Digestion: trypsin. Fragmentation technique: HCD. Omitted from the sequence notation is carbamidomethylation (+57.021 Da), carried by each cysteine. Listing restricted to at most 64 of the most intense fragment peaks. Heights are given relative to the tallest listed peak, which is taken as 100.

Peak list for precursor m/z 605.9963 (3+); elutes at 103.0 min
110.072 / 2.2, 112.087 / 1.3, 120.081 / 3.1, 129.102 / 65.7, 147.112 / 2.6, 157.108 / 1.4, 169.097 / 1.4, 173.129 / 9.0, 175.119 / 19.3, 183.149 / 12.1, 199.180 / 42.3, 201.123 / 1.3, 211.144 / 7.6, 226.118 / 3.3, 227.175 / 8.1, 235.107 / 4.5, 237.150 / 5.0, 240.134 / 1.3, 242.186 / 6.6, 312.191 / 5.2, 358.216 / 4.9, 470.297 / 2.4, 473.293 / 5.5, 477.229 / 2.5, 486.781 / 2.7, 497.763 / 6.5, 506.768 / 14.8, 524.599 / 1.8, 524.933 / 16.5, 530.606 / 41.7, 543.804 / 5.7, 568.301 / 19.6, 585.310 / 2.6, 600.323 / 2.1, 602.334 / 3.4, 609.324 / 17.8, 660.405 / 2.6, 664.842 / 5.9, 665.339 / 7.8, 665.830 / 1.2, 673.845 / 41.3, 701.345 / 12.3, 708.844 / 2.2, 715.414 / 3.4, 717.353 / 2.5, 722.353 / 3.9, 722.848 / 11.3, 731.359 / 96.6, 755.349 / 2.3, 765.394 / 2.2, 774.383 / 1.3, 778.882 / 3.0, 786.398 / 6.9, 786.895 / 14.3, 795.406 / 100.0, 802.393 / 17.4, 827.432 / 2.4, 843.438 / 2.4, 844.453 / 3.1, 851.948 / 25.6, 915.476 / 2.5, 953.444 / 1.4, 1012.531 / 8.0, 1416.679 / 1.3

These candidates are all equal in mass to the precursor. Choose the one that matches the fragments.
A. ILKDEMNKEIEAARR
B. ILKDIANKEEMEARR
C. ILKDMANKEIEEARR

A

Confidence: 0.99
Peak annotations:
y1	175.119
y4	473.293
y4^2	237.150
y5	602.334
y6	715.414
y6^2	358.216
y8^2	486.781
y9^2	543.804
y10^2	609.324
y11^2	673.845
y12^2	731.359
y13^2	795.406
y13^3	530.606
y14^2	851.948
y14^3	568.301
b2	227.175
b4	470.297
y1-H2O	157.108
y5-NH3	585.310
y7-NH3	827.432
y11-H2O^2	664.842
y12-H2O^2	722.353
y12-NH3^2	722.848
y13-H2O^2	786.398
y13-NH3^2	786.895
y14-NH3^2	843.438
a2	199.180
precursor-NH3^3	600.323
LK internal	242.186
immonium R-NH3	112.087
y11-H2O^2 isotope	665.339
Another precursor seems to contribute: TVPITPDNVEK, charge 2, m/z 606.83; its peaks: y1 147.112, b2 201.123, y6 701.345, y7 802.393, y8 915.476, y9 1012.531